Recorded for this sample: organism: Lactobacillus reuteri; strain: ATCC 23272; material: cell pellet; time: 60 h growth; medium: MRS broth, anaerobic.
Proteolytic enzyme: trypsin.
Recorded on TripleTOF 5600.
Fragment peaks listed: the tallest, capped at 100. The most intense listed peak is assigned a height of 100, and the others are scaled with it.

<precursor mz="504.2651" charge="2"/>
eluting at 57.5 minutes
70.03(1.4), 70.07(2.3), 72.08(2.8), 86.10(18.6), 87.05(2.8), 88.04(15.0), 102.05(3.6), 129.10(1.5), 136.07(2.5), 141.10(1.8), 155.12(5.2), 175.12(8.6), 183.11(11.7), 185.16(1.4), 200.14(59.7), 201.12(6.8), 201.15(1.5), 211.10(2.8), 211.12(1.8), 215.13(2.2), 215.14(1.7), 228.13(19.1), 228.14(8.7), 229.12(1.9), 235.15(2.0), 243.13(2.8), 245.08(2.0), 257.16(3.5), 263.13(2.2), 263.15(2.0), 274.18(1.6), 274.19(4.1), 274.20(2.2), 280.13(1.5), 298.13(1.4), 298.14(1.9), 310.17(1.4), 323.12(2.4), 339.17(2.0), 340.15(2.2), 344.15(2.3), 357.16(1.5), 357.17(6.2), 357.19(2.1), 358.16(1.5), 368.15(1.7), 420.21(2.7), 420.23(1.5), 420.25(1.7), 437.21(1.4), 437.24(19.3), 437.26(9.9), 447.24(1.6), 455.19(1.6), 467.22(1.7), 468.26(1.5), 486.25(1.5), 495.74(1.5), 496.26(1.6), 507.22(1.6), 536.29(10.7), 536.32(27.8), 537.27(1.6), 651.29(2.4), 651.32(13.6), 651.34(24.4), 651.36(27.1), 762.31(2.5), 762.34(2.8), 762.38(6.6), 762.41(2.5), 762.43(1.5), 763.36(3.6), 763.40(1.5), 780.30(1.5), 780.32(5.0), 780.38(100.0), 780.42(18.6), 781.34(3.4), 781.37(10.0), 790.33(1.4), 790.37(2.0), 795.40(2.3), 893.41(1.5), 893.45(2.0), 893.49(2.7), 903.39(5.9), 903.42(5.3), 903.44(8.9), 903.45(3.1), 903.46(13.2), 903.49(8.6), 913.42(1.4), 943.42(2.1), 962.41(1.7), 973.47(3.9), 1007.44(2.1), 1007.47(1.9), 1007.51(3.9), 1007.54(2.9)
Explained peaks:
175.12 → y1 +R
274.19 → y2 +V
437.26 → y3 +Y
536.32 → y4 +V
651.34 → y5 +D
780.38 → y6 +E
893.49 → y7 +L
447.24 → y7^2
228.13 → b2 +NL
357.17 → b3 +E
257.16 → y2-NH3
420.23 → y3-NH3
762.38 → y6-H2O
763.36 → y6-NH3
211.10 → b2-NH3
339.17 → b3-H2O
340.15 → b3-NH3
455.19 → b4-NH3
87.05 → a1
200.14 → a2
495.74 → p-NH3^2
1007.51 → p
215.14 → int. LE-CO
235.15 → int. VY-CO
243.13 → int. LE
245.08 → int. ED
263.13 → int. VY
358.16 → int. LED
72.08 → imm(V)
86.10 → imm(L/I)
88.04 → imm(D)
102.05 → imm(E)
136.07 → imm(Y)
Potential peptides:
1) NLEDVYVR (0.95)
PTMs: none; Backbone bonds with an ion: 7 of 7